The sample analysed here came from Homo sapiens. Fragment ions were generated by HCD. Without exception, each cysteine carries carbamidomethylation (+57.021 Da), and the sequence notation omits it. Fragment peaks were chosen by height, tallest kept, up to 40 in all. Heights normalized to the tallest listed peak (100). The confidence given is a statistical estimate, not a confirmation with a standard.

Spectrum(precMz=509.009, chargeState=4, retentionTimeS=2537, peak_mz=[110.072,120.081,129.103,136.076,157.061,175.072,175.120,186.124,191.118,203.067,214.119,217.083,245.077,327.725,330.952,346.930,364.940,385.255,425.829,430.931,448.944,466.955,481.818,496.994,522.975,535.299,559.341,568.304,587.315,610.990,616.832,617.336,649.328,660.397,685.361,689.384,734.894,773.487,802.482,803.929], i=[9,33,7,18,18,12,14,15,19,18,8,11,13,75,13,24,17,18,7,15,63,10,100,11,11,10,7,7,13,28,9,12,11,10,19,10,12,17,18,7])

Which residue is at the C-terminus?
Arginine, i.e. R.

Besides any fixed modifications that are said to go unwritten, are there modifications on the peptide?
No, none.

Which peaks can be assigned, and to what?
y1 +R (175.120) | y5++ (327.725) | y9++ (535.299) | y10++ +Y (616.832) | y11++ +H (685.361) | y12++ +V (734.894) | y14+++ +PH (568.304) | y15+++ +G (587.315) | y16+++ +A (610.990) | y17+++ +D (649.328) | b2 +SD (203.067) | a2 (175.072) | imm. H (110.072) | imm. Y (136.076) | y10++ isotope (617.336)

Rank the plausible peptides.
SDAGPHVHYGWGDPIRLR
Confidence in the match: firm, 99%

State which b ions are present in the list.
b2.

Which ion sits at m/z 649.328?
The peak at m/z 649.328 comes from y17+++, that is, the last 17 residues (DAGPHVHYGWGDPIRLR), charge 3+.

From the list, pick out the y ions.
y1, y5, y9, y10, y11, y12, y14, y15, y16 and y17.